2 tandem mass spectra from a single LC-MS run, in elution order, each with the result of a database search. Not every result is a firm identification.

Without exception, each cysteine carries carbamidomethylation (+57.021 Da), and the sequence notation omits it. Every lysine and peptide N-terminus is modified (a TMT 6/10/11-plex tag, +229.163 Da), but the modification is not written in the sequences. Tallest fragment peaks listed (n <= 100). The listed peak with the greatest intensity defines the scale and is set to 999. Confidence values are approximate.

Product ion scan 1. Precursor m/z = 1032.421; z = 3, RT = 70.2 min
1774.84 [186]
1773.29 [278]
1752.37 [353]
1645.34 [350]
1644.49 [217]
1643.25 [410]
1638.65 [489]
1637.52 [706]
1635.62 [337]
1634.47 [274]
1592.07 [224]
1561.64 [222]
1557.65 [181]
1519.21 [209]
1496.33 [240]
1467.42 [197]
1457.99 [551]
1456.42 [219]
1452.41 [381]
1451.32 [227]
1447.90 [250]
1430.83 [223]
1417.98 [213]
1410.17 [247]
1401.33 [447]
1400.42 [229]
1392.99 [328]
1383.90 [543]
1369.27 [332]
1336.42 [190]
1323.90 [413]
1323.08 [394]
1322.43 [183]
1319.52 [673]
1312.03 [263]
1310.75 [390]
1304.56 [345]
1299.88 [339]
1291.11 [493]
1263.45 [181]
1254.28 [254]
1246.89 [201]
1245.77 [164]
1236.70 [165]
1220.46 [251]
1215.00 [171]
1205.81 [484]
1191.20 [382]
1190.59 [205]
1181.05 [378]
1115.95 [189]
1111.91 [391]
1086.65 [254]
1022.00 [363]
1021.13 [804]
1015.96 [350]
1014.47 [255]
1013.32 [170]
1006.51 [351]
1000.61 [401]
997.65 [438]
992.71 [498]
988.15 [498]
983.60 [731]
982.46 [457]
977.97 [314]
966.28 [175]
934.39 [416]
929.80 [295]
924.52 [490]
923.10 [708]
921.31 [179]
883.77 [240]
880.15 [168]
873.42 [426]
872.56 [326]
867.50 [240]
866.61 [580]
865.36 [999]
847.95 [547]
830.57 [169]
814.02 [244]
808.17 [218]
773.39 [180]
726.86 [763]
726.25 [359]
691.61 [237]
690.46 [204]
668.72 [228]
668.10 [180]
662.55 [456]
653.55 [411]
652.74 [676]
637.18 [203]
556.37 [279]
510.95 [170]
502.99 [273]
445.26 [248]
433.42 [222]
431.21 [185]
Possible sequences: no reliable match

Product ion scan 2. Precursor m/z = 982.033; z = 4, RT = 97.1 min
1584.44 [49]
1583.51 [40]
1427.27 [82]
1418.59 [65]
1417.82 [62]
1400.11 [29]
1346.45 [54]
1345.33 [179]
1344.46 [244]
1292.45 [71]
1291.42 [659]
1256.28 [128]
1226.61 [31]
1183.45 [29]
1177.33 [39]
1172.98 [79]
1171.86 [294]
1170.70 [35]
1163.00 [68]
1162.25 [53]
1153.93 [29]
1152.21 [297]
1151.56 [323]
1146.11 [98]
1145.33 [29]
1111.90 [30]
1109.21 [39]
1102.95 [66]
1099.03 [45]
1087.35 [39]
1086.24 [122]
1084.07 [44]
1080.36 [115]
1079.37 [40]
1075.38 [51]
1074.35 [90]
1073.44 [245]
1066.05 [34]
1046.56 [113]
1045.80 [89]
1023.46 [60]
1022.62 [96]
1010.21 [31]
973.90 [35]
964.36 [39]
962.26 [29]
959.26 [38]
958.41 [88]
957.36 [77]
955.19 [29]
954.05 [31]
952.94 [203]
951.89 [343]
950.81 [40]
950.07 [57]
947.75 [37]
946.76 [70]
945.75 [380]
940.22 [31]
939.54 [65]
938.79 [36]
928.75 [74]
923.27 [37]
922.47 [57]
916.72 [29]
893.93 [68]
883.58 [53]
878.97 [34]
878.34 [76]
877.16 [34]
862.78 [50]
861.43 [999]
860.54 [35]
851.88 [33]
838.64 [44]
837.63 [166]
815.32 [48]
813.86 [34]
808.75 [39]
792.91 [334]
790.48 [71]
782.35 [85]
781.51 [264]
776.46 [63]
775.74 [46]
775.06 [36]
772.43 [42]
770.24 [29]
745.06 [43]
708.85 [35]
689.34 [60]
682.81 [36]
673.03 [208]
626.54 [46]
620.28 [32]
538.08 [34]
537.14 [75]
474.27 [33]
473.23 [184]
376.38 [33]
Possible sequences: no confident match

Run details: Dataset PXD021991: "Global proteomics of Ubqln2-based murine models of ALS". Organisms in this study: Homo sapiens and Mus musculus. Recorded for this sample: material: hippocampus; tmt channels: Ubqln2 knockout and wild type littermates mixed; method: TMT10-plex SPS-MS3, Orbitrap Fusion; fraction: 2. Digestion enzyme: trypsin. Which fragmentation method? CID. Fragment masses are of low resolution, good to about 0.5 m/z.